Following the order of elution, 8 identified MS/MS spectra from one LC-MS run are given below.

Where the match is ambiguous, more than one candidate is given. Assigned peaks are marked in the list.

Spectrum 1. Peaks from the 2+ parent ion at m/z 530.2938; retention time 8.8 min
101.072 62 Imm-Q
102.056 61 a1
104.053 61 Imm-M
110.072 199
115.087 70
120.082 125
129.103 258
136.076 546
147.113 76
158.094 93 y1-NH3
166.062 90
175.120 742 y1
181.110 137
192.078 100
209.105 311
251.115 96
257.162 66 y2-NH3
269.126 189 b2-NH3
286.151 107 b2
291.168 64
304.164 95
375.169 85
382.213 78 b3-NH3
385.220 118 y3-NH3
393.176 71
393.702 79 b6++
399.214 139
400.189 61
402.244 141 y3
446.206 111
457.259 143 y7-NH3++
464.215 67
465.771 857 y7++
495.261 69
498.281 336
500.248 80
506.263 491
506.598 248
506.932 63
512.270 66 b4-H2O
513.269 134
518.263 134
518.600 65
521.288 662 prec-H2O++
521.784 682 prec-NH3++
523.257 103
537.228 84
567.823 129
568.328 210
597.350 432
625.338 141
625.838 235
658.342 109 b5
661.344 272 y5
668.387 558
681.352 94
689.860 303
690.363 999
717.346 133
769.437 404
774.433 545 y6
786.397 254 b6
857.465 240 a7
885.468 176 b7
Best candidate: ERLMQQVR
Assignment confidence: high, 99%
Apparently also in the isolation window: AGYTAVVSHR (2+), giving b4 393.176, y3 399.214, b5 464.215, y4 498.281, y5 597.350, y6 668.387, y7 769.437

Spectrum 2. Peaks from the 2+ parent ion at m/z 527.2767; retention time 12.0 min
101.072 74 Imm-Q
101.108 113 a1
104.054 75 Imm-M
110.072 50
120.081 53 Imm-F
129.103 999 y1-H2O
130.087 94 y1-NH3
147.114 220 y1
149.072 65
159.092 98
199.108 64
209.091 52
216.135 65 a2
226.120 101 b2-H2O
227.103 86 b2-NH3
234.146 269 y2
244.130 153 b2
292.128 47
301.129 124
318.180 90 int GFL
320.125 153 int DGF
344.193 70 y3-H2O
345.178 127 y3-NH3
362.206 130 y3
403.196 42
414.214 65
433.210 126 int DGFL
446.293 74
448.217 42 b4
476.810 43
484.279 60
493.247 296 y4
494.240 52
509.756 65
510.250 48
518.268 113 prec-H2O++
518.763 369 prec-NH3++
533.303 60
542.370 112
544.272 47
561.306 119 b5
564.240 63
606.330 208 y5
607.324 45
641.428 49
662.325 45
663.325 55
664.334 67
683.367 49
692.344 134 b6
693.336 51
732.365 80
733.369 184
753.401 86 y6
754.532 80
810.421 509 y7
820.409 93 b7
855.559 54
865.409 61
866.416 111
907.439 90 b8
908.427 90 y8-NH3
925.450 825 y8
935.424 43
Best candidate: KDGFLMQSK
Assignment confidence: high, 99%

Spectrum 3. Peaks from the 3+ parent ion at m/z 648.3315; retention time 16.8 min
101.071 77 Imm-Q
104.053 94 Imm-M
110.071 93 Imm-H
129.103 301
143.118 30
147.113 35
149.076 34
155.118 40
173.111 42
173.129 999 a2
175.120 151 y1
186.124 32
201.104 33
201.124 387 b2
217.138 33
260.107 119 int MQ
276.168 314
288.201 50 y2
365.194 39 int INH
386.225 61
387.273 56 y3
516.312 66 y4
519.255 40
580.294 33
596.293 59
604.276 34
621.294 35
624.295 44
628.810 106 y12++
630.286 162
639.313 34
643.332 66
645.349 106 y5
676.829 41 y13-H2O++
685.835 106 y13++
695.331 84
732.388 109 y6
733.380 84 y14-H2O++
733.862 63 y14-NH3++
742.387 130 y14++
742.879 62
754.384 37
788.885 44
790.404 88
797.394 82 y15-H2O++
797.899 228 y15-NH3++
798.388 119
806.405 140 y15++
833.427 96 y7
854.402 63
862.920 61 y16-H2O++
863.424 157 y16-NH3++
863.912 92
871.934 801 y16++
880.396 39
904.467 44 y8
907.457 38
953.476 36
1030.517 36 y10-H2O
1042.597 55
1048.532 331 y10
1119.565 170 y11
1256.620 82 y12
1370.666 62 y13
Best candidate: TVMQINHAGSATSEEVIR
Assignment confidence: high, 99%

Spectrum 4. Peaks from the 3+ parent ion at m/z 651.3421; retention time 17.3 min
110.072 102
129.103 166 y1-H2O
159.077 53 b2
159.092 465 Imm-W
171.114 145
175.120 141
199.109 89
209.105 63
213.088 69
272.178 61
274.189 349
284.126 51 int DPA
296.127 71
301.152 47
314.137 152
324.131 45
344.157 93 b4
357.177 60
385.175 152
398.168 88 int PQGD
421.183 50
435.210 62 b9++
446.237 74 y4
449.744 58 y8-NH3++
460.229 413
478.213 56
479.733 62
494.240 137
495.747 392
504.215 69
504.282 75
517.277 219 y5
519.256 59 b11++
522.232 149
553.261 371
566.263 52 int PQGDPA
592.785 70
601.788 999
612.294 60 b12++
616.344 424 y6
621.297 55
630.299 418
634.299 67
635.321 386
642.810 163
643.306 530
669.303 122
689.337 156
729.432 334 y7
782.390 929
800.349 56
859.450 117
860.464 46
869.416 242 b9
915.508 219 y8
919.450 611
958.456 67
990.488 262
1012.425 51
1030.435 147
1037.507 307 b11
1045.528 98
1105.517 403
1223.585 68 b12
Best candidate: TGNAKPQGDPAWIVANGQK
Assignment confidence: fairly high, 90%
Apparently also in the isolation window: TPDAHFMTEVR (2+), giving y1 175.120, b2 199.109, y2 274.189, b3 314.137, b4 385.175, y4 504.282, b5 522.232, y5 635.321, b6 669.303, y6 782.390, b7 800.349, y7 919.450, y8 990.488, b9 1030.435, y9 1105.517

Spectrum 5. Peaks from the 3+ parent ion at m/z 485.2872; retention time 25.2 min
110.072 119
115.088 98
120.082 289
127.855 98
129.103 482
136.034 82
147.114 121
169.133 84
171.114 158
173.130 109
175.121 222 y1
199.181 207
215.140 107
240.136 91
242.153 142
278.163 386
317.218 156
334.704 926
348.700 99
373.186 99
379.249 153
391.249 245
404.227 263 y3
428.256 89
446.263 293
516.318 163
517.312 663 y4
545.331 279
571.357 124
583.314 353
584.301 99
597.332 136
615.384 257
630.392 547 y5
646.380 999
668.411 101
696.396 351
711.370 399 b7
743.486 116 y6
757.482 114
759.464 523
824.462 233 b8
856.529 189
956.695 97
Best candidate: KDLGPEAIILQTR
Assignment confidence: fairly high, 90%
Apparently also in the isolation window: PEKEVILTVEGLK (3+), giving y1 147.114, y3 317.218, y4 446.263, y5 545.331, b5 583.314, y6 646.380, b6 696.396, y7 759.464

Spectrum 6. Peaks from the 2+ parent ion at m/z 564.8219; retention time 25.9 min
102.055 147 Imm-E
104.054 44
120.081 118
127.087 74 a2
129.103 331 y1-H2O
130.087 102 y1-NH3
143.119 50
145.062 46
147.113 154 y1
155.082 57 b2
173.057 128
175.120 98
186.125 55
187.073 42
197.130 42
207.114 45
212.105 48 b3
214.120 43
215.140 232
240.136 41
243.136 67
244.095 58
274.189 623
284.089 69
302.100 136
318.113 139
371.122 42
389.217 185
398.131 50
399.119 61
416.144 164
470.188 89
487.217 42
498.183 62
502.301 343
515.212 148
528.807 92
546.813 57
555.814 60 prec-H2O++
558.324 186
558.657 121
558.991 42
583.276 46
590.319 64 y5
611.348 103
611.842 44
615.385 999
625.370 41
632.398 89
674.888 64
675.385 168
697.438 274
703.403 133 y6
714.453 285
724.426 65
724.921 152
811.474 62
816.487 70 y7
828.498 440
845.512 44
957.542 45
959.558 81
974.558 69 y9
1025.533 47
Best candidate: GPGTILSELNK
Assignment confidence: fairly high, 90%
Apparently also in the isolation window: DGENVLLDVR (2+), giving b2 173.057, y1 175.120, y2 274.189, b3 302.100, y3 389.217, b4 416.144, y4 502.301, b5 515.212, y5 615.385, y6 714.453, y7 828.498, y8 957.542

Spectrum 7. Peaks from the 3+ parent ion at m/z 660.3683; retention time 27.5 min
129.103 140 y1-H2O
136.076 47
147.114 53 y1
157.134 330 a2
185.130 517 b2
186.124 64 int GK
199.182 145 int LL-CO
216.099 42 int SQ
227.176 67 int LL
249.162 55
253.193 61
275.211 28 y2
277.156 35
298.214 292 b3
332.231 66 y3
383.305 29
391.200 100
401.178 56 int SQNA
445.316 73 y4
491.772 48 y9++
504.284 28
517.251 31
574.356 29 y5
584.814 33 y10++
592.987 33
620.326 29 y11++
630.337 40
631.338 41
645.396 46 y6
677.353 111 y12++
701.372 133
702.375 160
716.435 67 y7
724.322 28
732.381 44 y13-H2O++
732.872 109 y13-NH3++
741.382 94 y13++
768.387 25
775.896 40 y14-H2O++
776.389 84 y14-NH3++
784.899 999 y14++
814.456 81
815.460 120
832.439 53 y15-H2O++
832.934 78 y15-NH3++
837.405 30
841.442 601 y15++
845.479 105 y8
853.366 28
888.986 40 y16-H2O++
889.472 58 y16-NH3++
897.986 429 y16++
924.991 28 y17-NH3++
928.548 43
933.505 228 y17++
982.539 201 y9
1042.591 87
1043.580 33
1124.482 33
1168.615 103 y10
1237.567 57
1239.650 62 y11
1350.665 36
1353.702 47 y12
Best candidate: LALLSQNAWHEAAELGKK
Assignment confidence: high, 99%
Apparently also in the isolation window: IYNLIALNGGNR (2+), giving b2 277.156, b3 391.200, b4 504.284, y5 517.251, y6 630.337, y7 701.372, y8 814.456

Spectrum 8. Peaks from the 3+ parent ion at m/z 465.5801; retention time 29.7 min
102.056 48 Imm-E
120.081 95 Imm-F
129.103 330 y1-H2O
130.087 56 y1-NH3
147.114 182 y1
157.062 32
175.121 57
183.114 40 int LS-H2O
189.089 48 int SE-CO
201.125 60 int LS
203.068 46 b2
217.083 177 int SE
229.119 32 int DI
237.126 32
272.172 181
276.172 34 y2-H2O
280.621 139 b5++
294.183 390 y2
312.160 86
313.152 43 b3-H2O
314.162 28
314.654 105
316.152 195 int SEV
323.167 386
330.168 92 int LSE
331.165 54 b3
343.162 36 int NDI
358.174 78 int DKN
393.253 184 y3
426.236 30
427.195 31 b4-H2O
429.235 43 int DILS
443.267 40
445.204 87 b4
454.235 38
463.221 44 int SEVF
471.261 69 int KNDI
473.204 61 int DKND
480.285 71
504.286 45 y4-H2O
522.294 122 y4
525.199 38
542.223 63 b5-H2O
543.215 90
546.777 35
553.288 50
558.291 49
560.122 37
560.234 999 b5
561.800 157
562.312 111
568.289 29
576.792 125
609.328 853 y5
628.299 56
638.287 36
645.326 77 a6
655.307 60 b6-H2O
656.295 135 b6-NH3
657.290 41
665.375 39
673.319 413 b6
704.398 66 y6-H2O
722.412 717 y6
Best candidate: SDKNDILSEVFK
Assignment confidence: high, 99%

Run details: Species sampled: Acididesulfobacillus acetoxydans. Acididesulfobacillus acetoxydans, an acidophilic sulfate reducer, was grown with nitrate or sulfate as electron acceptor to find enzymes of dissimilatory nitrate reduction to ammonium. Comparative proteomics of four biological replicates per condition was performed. Sample details: strain: DSM 29876; material: cells; medium: anoxic basal medium with glycerol and yeast extract; time: mid-exponential phase; treatment: nitrate as electron acceptor (20 mM nitrate). Enzyme: trypsin. These are HCD spectra acquired on Orbitrap Exploris 480.